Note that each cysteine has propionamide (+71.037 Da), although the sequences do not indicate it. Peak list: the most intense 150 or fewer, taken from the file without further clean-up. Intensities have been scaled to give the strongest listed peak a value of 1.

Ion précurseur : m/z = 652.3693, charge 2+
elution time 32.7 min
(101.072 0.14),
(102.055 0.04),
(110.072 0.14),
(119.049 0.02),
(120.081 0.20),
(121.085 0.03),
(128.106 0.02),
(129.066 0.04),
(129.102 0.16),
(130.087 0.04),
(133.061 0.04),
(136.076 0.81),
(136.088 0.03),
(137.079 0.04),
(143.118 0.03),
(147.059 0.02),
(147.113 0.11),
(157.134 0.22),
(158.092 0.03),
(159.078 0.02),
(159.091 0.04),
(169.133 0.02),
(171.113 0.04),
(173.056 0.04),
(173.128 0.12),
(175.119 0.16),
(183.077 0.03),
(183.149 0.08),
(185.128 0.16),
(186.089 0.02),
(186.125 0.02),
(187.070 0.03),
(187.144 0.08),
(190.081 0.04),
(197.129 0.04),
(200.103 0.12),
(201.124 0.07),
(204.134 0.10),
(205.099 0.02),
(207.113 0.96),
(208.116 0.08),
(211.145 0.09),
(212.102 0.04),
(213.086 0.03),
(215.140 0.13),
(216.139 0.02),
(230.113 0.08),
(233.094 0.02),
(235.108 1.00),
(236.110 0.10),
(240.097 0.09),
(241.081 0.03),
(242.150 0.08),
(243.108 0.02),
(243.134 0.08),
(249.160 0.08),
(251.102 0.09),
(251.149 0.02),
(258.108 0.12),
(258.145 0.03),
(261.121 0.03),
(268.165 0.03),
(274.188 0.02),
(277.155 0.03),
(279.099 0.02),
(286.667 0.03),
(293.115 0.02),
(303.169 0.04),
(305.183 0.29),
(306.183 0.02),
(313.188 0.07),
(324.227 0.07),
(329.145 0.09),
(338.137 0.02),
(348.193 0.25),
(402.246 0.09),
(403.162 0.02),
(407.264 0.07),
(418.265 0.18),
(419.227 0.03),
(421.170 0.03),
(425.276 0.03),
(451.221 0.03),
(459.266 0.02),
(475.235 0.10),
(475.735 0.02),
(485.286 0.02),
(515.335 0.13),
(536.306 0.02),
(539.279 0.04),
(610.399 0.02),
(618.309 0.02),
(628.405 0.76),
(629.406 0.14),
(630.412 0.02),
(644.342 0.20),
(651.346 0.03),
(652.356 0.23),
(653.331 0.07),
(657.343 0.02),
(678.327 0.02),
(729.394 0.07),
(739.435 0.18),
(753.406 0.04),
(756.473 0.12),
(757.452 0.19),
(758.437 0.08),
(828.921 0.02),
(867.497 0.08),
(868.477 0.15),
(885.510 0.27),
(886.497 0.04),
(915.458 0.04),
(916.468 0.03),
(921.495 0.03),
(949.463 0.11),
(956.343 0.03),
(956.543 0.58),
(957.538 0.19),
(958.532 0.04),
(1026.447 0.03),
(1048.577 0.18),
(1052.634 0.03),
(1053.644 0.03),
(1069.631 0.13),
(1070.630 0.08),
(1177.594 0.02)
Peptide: AYIAQEPLLTGK
Conf.: 99%
Modified residues: none
Formula: C60H98N14O18
Precursor neutral mass: 1302.724 Da
Fragment annotation: 147.11 -> y1, 204.13 -> y2, 305.18 -> y3, 418.27 -> y4, 628.41 -> y6, 757.45 -> y7, 885.51 -> y8, 956.54 -> y9, 1069.63 -> y10, 235.11 -> b2, 348.19 -> b3, 419.23 -> b4, 129.10 -> y1-H2O, 130.09 -> y1-NH3, 186.13 -> y2-H2O, 610.40 -> y6-H2O, 739.44 -> y7-H2O, 867.50 -> y8-H2O, 868.48 -> y8-NH3, 207.11 -> a2, 157.13 -> internal IA-CO, 159.08 -> internal TG, 183.15 -> internal PL-CO, 185.13 -> internal IA, 187.14 -> internal LT-CO, 197.13 -> internal LT-H2O, 200.10 -> internal AQ, 211.15 -> internal PL, 215.14 -> internal LT, 230.11 -> internal QE-CO, 240.10 -> internal QE-H2O, 249.16 -> internal YI-CO, 258.11 -> internal QE, 277.16 -> internal YI, 313.19 -> internal IAQ, 324.23 -> internal PLL, 329.15 -> internal AQE, 425.28 -> internal PLLT, 101.07 -> immonium Q, 102.06 -> immonium E, 136.08 -> immonium Y, 137.08 -> immonium Y iso1, 208.12 -> a2 iso1, 236.11 -> b2 iso1, 306.18 -> y3 iso1, 629.41 -> y6 iso1, 630.41 -> y6 iso2, 957.54 -> y9 iso1, 1070.63 -> y10 iso1

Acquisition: Digestion was done with trypsin. The experiment used Q Exactive as its mass spectrometer.